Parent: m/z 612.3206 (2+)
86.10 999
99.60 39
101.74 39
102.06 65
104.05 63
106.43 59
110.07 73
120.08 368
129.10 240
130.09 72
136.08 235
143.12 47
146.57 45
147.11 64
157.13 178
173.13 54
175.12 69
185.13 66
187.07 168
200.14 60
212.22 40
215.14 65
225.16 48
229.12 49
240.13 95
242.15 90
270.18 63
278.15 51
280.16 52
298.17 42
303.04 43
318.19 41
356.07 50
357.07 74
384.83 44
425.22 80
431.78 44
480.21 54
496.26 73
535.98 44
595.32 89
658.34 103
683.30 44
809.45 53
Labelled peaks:
y1 +K: 147.11
y2 +M: 278.15
y3 +F: 425.22
y4 +A: 496.26
y5 +V: 595.32
y5 2+: 298.17
y7 +TL: 809.45
b2 +EG: 187.07
y1-H2O: 129.10
y1-NH3: 130.09
a1: 102.06
int TL: 215.14
int VE: 229.12
immonium L/I: 86.10
immonium M: 104.05
immonium F: 120.08
Putative peptide: EGVETLVAFMK
Certainty: 99%
Formula: C55H90N12O17S | Monoisotopic mass: 1222.6268 Da | Intensity explained: 57% | Observed mass: 1222.627 Da | Stretches of unproven order: E1-G2, V3-E4, T5-L6

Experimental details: Protein digestion was performed with trypsin. Measured on Q Exactive HF.